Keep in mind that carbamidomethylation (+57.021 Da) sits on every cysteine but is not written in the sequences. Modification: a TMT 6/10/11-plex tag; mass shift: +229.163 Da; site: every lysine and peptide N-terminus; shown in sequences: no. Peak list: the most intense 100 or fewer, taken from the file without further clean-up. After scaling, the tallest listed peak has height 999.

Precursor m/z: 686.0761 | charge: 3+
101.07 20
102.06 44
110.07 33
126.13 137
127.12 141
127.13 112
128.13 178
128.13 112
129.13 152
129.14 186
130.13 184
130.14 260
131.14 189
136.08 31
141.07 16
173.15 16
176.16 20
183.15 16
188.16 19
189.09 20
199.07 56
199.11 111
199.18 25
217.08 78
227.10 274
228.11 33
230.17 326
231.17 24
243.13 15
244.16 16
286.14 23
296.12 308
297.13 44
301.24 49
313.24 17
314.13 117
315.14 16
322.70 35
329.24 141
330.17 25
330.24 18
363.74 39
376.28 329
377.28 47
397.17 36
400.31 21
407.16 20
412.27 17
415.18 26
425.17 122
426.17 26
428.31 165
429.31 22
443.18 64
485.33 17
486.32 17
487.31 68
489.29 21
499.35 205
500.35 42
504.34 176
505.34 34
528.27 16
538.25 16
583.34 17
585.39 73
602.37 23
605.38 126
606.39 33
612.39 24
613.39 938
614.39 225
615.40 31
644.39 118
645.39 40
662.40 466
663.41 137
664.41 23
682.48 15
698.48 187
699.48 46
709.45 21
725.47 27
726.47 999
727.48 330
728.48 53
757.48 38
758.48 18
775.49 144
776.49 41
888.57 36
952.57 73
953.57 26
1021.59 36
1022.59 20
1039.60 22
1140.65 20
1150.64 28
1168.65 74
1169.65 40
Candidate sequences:
  VVANLPESELLGTQK - confident, 99%
PTMs: only the fixed ones | Elemental formula: C86[13C]8H160N20[15N]2O28 | Explained intensity: 93% | Bonds covered: 13 of 14 | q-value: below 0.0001 | From protein: EH domain-binding protein 1-like protein 1 (Ehbp1l1, Q99MS7) | Position in protein: 894-908 | Organism: Mus musculus | Observed mass: 2055.206 Da | Order taken from the database: P6-E7
Ions assigned: 376.28 is y1 +K, 504.34 is y2 +Q, 605.38 is y3 +T, 662.40 is y4 +G, 775.49 is y5 +L, 888.57 is y6 +L, 329.24 is b1 +V, 428.31 is b2 +V, 499.35 is b3 +A, 613.39 is b4 +N, 726.47 is b5 +L, 952.57 is b7 +PE, 1039.60 is b8 +S, 1168.65 is b9 +E, 486.32 is y2-H2O, 487.31 is y2-NH3, 244.16 is y2-NH3²⁺, 644.39 is y4-H2O, 322.70 is y4-H2O²⁺, 757.48 is y5-H2O, 709.45 is b5-NH3, 1021.59 is b8-H2O, 1150.64 is b9-H2O, 301.24 is a1, 400.31 is a2, 585.39 is a4, 698.48 is a5, 1140.65 is a9, 189.09 is internal ES-CO, 199.07 is internal ES-H2O, 199.11 is internal PE-CO, 217.08 is internal ES, 227.10 is internal PE, 243.13 is internal EL, 296.12 is internal PES-H2O, 314.13 is internal PES, 330.17 is internal SEL, 443.18 is internal PESE, 101.07 is immonium Q, 102.06 is immonium E, 230.17 is cleaved tag, 126.13 is reporter ion, 127.12 is reporter ion, 127.13 is reporter ion, 128.13 is reporter ion, 128.13 is reporter ion, 129.13 is reporter ion, 129.14 is reporter ion, 130.13 is reporter ion, 130.14 is reporter ion, 131.14 is reporter ion, 228.11 is internal PE iso1, 231.17 is cleaved tag iso1, 297.13 is internal PES-H2O iso1, 315.14 is internal PES iso1, 330.24 is b1 iso1, 377.28 is y1 iso1, 429.31 is b2 iso1, 500.35 is b3 iso1, 505.34 is y2 iso1, 606.39 is y3 iso1, 614.39 is b4 iso1, 615.40 is b4 iso2, 645.39 is y4-H2O iso1, 663.41 is y4 iso1, 664.41 is y4 iso2, 699.48 is a5 iso1, 727.48 is b5 iso1, 728.48 is b5 iso2, 758.48 is y5-H2O iso1, 776.49 is y5 iso1, 953.57 is b7 iso1, 1022.59 is b8-H2O iso1, 1169.65 is b9 iso1

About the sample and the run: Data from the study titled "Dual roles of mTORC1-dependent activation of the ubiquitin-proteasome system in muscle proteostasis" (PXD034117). Sample organism: Mus musculus. Conditions of this sample: material: skeletal muscle. The peptides come from proteins digested with trypsin. Measured on Q Exactive HF.